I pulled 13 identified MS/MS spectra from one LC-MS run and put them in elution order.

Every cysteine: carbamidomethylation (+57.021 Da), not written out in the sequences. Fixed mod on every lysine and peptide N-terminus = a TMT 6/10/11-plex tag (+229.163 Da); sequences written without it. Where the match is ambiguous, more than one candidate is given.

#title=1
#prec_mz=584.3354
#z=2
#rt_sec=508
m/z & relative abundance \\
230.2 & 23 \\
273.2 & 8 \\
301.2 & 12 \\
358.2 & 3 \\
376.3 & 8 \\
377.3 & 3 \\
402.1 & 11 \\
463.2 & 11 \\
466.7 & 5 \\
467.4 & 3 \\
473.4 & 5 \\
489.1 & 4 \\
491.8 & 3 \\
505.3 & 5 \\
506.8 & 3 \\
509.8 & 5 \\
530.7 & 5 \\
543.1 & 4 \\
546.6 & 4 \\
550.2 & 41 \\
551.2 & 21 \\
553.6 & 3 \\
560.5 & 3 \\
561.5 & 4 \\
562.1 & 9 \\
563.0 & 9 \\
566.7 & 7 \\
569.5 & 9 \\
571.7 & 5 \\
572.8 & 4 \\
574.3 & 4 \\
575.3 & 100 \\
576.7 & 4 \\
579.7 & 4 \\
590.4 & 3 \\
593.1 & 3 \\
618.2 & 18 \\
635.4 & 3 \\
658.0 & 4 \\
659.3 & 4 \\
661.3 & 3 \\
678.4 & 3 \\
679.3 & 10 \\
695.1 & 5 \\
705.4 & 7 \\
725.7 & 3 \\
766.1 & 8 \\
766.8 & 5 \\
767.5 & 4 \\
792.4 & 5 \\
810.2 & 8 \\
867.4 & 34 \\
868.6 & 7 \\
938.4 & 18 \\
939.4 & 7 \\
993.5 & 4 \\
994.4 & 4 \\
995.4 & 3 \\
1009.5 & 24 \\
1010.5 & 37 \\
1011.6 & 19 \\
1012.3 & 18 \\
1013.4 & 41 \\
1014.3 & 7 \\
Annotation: y1 (376.3) | y2 (463.2) | y3 (550.2) | y4 (679.3) | y6 (867.4) | b1 (301.2) | b2 (402.1) | b3 (489.1) | b4 (618.2) | b5 (705.4) | b6 (792.4) | y1-H2O (358.2) | y4-H2O (661.3) | a1 (273.2) | prec-H2O++ (575.3) | y6 M+1 (868.6)
Proposed sequence: ATSESSK (prob. 99%)
Modifications: only the fixed ones | Calculated monoisotopic mass: 1166.6549 Da | Order taken from the database: none

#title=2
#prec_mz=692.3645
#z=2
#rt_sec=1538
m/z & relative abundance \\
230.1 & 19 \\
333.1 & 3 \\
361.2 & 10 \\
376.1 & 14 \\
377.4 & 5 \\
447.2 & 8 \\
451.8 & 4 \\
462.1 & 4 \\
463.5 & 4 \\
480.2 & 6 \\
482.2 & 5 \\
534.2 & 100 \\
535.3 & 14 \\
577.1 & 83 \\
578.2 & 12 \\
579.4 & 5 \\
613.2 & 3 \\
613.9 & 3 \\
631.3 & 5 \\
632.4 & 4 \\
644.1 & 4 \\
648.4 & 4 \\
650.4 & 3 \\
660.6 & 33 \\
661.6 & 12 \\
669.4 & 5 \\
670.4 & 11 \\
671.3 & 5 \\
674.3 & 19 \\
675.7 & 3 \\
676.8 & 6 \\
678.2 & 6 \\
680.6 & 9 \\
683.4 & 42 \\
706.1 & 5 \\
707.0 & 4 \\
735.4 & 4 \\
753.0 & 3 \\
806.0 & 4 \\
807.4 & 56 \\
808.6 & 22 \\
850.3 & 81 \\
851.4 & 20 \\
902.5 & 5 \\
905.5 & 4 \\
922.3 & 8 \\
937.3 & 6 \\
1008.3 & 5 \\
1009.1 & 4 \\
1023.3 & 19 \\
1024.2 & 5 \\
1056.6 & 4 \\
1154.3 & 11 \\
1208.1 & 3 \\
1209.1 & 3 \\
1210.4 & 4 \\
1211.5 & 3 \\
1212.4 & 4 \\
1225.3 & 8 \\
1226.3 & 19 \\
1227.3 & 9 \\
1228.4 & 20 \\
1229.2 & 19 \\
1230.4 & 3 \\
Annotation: y1 (376.1) | y2 (447.2) | y3 (534.2) | y6 (807.4) | y7 (922.3) | y8 (1023.3) | b1 (361.2) | b2 (462.1) | b3 (577.1) | b4 (678.2) | b6 (850.3) | b7 (937.3) | b8 (1008.3) | y4-H2O (631.3) | a1 (333.1) | prec-H2O++ (683.4) | y3 M+1 (535.3) | b3 M+1 (578.2) | y6 M+1 (808.6) | b6 M+1 (851.4) | y8 M+1 (1024.2)
Proposed sequence: MTDTGDSAK (prob. 99%)
Modifications: only the fixed ones | Calculated monoisotopic mass: 1382.7117 Da | Order taken from the database: G5-D6

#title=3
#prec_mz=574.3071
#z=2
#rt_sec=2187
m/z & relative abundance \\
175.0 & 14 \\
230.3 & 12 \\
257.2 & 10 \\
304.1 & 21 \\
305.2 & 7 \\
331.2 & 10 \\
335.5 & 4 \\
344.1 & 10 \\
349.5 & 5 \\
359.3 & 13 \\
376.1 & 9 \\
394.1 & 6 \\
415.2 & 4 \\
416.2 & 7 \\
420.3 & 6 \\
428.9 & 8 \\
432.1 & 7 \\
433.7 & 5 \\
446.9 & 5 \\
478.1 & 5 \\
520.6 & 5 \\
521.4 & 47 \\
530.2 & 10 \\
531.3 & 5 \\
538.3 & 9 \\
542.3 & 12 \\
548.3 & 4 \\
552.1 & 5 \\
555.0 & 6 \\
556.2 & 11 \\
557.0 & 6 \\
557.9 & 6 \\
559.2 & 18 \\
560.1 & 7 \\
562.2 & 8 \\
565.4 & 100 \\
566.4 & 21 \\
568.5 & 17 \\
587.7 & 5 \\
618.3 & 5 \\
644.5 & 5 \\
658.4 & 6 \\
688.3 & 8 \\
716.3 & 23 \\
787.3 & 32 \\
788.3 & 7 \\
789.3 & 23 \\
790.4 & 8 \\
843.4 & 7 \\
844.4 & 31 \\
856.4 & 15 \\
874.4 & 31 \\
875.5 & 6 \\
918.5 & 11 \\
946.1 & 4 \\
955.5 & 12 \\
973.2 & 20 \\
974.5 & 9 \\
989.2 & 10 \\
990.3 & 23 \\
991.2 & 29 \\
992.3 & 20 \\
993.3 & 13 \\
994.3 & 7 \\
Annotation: y1 (175.0) | y4 (432.1) | y5 (618.3) | y7 (789.3) | b2 (416.2) | b3 (530.2) | b4 (716.3) | b5 (787.3) | b6 (874.4) | y3-NH3 (344.1) | y4-NH3 (415.2) | b6-H2O (856.4) | b7-H2O (955.5) | a1 (331.2) | a4 (688.3) | prec-H2O++ (565.4) | b5 M+1 (788.3) | y7 M+1 (790.4) | b6 M+1 (875.5)
Proposed sequence: EGNWASVR (prob. 99%)
Modifications: only the fixed ones | Calculated monoisotopic mass: 1146.5985 Da | Order taken from the database: none

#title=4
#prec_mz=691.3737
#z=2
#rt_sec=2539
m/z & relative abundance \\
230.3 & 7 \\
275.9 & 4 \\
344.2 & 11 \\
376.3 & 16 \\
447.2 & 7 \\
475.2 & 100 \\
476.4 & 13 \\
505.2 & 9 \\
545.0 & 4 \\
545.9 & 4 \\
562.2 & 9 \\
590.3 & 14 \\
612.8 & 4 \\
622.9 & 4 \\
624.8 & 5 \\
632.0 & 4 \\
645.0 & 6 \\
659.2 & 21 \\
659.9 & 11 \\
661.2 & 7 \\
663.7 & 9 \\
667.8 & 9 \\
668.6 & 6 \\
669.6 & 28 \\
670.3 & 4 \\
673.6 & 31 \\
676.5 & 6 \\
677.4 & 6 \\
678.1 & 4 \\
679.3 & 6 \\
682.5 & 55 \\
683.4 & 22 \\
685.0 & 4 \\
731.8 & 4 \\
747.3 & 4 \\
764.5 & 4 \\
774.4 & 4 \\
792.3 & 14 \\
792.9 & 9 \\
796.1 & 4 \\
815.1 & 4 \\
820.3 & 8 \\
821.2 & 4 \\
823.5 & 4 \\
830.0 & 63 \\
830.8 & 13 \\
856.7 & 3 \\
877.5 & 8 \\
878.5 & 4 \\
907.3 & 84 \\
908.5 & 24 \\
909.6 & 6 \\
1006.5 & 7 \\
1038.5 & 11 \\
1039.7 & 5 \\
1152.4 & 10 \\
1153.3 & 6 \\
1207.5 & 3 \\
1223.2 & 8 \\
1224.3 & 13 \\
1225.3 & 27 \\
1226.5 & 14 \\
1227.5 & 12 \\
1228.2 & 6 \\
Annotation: y1 (376.3) | y3 (590.3) | y5 (820.3) | y7 (1038.5) | b1 (344.2) | b2 (475.2) | b3 (562.2) | b5 (792.3) | b7 (1006.5) | b5-H2O (774.4) | a2 (447.2) | b6 or y6 (907.3) | prec-H2O++ (682.5) | y5 M+1 (821.2)
Proposed sequence: NMSTEDVK (prob. 99%)
Modifications: only the fixed ones | Calculated monoisotopic mass: 1380.7325 Da | Order taken from the database: T4-E5, D6-V7

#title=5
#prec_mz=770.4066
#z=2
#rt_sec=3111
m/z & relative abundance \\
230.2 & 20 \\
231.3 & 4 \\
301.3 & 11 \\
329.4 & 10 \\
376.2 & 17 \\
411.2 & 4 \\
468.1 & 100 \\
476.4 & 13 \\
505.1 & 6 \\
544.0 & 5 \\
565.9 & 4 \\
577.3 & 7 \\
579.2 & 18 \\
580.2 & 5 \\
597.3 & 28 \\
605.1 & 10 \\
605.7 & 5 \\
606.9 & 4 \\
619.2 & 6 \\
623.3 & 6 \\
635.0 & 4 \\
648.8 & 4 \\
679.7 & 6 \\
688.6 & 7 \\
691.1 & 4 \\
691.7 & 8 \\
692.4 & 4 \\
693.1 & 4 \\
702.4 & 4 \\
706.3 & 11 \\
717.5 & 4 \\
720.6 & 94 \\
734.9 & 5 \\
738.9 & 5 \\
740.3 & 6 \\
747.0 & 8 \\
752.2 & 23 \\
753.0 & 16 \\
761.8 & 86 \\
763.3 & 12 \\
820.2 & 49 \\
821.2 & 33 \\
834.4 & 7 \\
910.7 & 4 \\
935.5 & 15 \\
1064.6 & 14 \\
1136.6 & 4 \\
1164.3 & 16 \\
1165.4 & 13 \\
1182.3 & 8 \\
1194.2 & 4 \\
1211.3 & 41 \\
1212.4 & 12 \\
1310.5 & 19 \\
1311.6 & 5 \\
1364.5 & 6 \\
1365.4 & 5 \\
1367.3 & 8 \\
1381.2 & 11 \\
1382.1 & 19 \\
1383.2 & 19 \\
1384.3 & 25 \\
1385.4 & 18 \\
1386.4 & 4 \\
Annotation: y1 (376.2) | y2 (505.1) | y3 (619.2) | y4 (706.3) | y5 (820.2) | y6 (935.5) | y6++ (468.1) | y7 (1064.6) | y8 (1211.3) | b1 (329.4) | b2 (476.4) | b3 (605.1) | b5 (834.4) | b8 (1164.3) | y8-H2O++ (597.3) | b4-H2O (702.4) | a1 (301.3) | a3 (577.3) | a4 (692.4) | a8 (1136.6) | prec-H2O++ (761.8) | b8 M+1 (1165.4) | y8 M+1 (1212.4)
Proposed sequence: VFEDNSNEK (prob. 99%)
Modifications: only the fixed ones | Calculated monoisotopic mass: 1538.7982 Da | Order taken from the database: none

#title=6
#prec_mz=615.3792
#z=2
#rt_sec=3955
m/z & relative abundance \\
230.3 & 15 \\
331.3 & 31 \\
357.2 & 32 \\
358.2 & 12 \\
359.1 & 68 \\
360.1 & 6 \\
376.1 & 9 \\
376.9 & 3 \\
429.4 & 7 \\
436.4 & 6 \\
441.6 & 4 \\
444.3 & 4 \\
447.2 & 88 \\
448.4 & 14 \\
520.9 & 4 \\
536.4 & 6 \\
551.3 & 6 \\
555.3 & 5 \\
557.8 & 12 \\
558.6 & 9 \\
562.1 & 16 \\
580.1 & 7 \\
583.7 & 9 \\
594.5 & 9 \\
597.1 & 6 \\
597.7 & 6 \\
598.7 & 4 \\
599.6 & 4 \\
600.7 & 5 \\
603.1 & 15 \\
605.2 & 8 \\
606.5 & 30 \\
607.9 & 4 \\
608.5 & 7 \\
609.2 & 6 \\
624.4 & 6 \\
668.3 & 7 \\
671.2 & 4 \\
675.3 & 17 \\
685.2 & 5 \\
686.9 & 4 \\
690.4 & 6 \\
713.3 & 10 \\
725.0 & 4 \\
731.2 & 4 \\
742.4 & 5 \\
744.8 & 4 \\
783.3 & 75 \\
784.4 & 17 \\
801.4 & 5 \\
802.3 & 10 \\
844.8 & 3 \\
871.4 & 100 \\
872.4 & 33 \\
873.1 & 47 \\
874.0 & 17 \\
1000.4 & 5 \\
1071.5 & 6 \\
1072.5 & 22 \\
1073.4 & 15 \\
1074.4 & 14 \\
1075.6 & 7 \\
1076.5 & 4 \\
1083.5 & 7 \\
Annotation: y1 (376.1) | y2 (447.2) | y3 (562.1) | y4 (675.3) | y6 (871.4) | b1 (359.1) | b3 (555.3) | b4 (668.3) | b5 (783.3) | a1 (331.3) | prec-H2O++ (606.5) | b1 M+1 (360.1) | b5 M+1 (784.4) | y6 M+1 (872.4)
Proposed sequence: EPVLDAK (prob. 90%)
Modifications: only the fixed ones | Calculated monoisotopic mass: 1228.7433 Da | Order taken from the database: P2-V3

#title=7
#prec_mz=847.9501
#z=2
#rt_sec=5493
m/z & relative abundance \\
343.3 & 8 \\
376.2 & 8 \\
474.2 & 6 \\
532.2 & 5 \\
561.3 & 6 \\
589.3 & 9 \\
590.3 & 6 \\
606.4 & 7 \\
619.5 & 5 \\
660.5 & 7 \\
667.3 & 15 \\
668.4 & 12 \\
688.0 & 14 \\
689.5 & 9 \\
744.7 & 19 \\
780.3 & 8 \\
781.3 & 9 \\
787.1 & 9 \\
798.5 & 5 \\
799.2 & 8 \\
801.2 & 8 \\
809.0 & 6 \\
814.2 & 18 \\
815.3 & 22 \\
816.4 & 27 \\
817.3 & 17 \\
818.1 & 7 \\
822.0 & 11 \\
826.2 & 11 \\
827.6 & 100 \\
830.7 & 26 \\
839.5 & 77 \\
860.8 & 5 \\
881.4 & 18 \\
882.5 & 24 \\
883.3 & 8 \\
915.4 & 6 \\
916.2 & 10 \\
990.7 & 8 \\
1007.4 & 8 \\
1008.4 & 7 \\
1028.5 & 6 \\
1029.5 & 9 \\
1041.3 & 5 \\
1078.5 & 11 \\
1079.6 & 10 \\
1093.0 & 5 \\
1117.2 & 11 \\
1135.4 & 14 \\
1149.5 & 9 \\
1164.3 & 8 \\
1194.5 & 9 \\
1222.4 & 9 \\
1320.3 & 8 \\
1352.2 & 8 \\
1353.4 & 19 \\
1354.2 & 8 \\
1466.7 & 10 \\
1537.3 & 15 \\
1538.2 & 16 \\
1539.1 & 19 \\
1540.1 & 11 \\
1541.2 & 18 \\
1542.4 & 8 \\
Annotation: y8 (881.4) | b1 (343.3) | b2 (474.2) | b3 (561.3) | b6 (814.2) | b8-H2O (990.7)
Proposed sequence: LMSGPVPPSACPPR (prob. 90%)
Modifications: only the fixed ones | Calculated monoisotopic mass: 1693.8847 Da | Order taken from the database: G4-V6, P7-R14

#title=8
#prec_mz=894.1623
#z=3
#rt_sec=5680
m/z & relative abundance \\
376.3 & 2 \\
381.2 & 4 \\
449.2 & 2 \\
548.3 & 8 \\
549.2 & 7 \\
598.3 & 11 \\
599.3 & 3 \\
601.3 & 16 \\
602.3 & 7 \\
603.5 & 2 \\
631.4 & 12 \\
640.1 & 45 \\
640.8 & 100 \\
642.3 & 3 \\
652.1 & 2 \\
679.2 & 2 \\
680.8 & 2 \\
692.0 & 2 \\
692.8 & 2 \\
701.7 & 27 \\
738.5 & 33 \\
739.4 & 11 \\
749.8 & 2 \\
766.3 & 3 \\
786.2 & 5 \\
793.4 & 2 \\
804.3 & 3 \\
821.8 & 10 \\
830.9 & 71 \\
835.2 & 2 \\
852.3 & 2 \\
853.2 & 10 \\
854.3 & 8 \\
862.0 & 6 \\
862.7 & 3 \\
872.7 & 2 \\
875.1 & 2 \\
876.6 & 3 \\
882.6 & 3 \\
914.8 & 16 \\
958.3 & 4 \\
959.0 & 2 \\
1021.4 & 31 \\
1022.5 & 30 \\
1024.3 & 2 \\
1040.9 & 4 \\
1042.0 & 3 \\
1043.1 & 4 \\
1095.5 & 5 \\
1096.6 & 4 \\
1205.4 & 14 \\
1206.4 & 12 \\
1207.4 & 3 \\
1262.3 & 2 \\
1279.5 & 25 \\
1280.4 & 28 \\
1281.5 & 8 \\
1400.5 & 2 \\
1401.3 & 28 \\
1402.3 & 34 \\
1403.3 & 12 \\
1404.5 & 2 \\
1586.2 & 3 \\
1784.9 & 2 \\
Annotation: y3 (601.3) | y6++ (449.2) | y8 (1095.5) | y8++ (548.3) | y10 (1279.5) | y10++ (640.1) | y12++ (738.5) | y14++ (830.9) | y16++ (914.8) | y17++ (958.3) | b4 (598.3) | b6 (766.3) | b7 (853.2) | b9 (1021.4) | b11 (1205.4) | b12++ (652.1) | b13++ (701.7) | b14++ (749.8) | b15++ (793.4) | y14-NH3++ or y14-H2O++ (821.8) | b4 M+1 (599.3) | y3 M+1 (602.3) | b11 M+1 (1206.4)
Proposed sequence: EPAAPASPAPSPVPSPTPAQPQK (prob. 90%)
Modifications: only the fixed ones | Calculated monoisotopic mass: 2679.4638 Da | Order taken from the database: E1-A4, P5-A6, P8-A9, P10-S11, P16-T17, P18-Q20, P21-K23

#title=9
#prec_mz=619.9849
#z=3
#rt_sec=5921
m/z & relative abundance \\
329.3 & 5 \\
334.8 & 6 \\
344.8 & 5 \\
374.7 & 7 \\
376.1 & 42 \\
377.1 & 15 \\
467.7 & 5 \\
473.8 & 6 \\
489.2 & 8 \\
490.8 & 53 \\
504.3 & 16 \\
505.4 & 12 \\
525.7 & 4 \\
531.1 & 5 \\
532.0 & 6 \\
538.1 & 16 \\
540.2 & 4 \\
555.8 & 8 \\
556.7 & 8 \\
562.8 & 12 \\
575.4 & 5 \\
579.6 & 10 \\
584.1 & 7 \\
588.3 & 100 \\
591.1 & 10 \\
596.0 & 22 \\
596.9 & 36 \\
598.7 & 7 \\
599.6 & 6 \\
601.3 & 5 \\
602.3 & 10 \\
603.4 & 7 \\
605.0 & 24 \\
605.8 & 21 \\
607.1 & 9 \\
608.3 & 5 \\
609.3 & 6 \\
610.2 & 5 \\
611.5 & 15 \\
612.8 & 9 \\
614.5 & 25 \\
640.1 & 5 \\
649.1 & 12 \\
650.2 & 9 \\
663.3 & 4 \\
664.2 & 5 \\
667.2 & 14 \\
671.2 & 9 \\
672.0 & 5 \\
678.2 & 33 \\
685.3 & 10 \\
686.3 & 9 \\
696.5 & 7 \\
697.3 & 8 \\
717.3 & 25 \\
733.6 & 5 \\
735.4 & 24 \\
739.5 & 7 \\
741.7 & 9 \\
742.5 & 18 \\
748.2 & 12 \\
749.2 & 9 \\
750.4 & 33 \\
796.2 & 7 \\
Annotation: y1 (376.1) | y2 (504.3) | y3 (667.2) | y4 (796.2) | y6++ (555.8) | b4 (748.2) | b8++ (678.2) | b9++ (741.7) | b3-H2O (602.3) | y1 M+1 (377.1)
Proposed sequence: CMVQWQEYQK (prob. 90%)
Modifications: only the fixed ones | Calculated monoisotopic mass: 1856.9319 Da | Order taken from the database: C1-Q4, W5-Q6

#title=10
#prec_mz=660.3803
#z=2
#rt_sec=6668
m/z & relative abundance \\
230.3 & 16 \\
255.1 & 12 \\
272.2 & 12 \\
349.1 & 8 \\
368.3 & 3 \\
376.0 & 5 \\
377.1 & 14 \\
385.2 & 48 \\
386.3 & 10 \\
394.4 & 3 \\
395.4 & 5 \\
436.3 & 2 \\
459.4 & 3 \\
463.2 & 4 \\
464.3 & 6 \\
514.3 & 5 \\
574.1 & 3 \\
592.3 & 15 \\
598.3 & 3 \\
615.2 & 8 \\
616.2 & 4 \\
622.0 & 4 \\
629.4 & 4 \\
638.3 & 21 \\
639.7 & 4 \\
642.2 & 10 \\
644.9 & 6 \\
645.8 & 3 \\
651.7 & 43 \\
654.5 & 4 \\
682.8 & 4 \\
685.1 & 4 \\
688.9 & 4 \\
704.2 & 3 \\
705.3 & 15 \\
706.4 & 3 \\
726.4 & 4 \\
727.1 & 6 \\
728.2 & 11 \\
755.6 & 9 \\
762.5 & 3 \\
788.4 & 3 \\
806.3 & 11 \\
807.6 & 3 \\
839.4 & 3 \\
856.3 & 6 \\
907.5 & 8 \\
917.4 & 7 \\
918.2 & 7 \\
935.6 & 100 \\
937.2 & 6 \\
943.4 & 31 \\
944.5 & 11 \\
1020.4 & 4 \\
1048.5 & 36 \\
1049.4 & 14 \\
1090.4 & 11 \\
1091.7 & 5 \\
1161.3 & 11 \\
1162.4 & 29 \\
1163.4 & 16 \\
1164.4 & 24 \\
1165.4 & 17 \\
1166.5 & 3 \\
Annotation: y2 (272.2) | y3 (385.2) | y4 (514.3) | y5 (615.2) | y7 (856.3) | y8 (943.4) | b1 (377.1) | b2 (464.3) | b3 (592.3) | b4 (705.3) | b5 (806.3) | b6 (935.6) | b7 (1048.5) | y2-NH3 (255.1) | y5-NH3 (598.3) | y7-NH3 (839.4) | b5-H2O (788.4) | b6-H2O (917.4) | a1 (349.1) | a6 (907.5) | a7 (1020.4) | prec-H2O++ (651.7) | y3 M+1 (386.3) | b4 M+1 (706.4) | y8 M+1 (944.5) | b7 M+1 (1049.4)
Proposed sequence: FSQLTELPR (prob. 99%)
Modifications: only the fixed ones | Calculated monoisotopic mass: 1318.7448 Da | Order taken from the database: P8-R9

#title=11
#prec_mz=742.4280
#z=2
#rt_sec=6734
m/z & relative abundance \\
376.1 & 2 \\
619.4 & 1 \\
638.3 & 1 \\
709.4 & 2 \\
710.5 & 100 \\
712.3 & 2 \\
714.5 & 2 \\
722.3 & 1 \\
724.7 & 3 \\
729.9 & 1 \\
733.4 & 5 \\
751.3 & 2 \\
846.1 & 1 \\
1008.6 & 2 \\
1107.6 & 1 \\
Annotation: y3 (638.3) | y7 (1008.6)
Proposed sequence: M[Oxidation]VGTVIMMK (prob. 90%)
Modifications: oxidation on M1 | Calculated monoisotopic mass: 1482.8378 Da | Order taken from the database: M1-V2, G3-I6, M7-K9

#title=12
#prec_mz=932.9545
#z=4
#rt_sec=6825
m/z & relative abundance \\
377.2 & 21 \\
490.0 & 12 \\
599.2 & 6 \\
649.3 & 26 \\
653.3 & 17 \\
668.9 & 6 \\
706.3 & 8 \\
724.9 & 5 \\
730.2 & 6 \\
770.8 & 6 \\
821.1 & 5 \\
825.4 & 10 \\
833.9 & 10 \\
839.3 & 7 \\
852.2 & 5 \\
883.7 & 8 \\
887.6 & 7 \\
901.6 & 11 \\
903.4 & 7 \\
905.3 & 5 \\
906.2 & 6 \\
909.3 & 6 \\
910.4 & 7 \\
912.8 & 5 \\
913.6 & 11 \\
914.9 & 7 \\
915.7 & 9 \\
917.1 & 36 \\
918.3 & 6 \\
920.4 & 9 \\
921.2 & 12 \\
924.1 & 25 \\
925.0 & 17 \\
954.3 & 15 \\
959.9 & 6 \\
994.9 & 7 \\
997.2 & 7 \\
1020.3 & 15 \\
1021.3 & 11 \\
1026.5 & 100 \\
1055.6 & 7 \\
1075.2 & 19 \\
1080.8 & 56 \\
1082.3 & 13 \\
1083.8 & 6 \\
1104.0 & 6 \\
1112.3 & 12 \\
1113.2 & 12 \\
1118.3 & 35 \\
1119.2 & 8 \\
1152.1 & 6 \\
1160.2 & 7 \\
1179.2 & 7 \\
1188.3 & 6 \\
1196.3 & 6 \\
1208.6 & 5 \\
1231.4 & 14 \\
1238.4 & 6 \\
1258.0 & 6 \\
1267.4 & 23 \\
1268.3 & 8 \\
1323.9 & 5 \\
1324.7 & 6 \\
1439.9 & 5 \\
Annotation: y3 (377.2) | y4 (490.0) | y5 (653.3) | y7 (852.2) | y9 (1082.3) | y10 (1196.3) | y11 (1267.4) | y17++ (954.3) | b5 (730.2) | b10++ (649.3) | b21++ (1231.4) | y11 M+1 (1268.3)
Proposed sequence: SVISNPNENLINSNPVHNSDSANTEQAYLSDR (prob. 90%)
Modifications: only the fixed ones | Calculated monoisotopic mass: 3727.7877 Da | Order taken from the database: S1-N5, P6-L10, I11-P15, V16-S21, T24-E25, Q26-A27, S30-R32

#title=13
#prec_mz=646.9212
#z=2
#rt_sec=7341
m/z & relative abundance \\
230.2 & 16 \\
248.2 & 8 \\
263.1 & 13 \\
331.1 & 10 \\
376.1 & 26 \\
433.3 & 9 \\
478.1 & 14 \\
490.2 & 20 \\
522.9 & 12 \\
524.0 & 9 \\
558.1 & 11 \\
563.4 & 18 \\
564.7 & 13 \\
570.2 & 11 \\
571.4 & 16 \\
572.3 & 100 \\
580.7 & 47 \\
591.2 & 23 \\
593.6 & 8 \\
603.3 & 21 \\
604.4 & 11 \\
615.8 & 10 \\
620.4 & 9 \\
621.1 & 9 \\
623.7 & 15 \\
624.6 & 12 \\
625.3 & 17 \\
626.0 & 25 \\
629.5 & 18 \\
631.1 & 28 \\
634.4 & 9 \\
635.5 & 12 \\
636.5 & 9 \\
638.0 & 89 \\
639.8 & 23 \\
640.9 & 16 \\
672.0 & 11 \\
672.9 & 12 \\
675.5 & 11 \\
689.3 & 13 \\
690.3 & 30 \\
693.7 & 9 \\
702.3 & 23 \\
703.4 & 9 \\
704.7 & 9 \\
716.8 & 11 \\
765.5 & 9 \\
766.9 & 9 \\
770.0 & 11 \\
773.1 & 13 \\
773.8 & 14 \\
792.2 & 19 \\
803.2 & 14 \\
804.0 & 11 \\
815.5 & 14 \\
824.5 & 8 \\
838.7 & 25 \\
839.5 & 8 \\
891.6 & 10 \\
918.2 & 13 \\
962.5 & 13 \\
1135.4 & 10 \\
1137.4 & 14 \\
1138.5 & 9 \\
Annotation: y1 (376.1) | y2 (490.2) | y3 (603.3) | y4 (702.3) | y5 (815.5) | y6 (962.5) | b1 (331.1) | b2 (478.1) | b3 (591.2) | b4 (690.3) | prec-H2O++ (638.0) | y3 M+1 (604.4) | y4 M+1 (703.4)
Proposed sequence: TFIVLNK (prob. 95%)
Modifications: only the fixed ones | Calculated monoisotopic mass: 1291.8270 Da | Order taken from the database: none

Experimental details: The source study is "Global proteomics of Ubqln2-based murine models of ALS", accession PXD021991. Organisms in this study: Homo sapiens and Mus musculus. Sample details: material: hippocampus; tmt channels: Ubqln2 knockout and wild type littermates mixed; method: TMT10-plex SPS-MS3, Orbitrap Fusion; fraction: 12. Protease used: trypsin. Ions fragmented via CID. Fragment masses are of low resolution, good to about 0.5 m/z.